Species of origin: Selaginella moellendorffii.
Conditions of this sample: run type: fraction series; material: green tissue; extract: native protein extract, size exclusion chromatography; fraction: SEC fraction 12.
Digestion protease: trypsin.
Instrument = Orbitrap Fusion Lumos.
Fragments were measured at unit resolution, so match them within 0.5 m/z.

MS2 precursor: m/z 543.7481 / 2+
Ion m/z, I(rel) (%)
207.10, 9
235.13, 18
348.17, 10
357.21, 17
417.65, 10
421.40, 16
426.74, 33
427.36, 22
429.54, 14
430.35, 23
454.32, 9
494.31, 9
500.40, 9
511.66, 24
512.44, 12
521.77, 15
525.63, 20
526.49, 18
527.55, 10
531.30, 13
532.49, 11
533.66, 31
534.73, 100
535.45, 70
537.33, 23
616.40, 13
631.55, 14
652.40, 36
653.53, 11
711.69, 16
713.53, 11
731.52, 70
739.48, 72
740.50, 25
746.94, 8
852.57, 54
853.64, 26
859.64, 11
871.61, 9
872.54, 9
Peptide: YALSDSQM[Oxidation]R - 99%
Precursor error: +0.4 ppm; Explained intensity: 45%; Bonds covered: 4 of 8; Order not fixed by the main ion series: Y1-A2, S6-R9
Matched peaks: 537.33 y4; 652.40 y5; 739.48 y6; 852.57 y7; 426.74 y7++; 235.13 b2; 348.17 b3; 207.10 a2; 534.73 prec-H2O++; 653.53 y5 M+1; 740.50 y6 M+1; 853.64 y7 M+1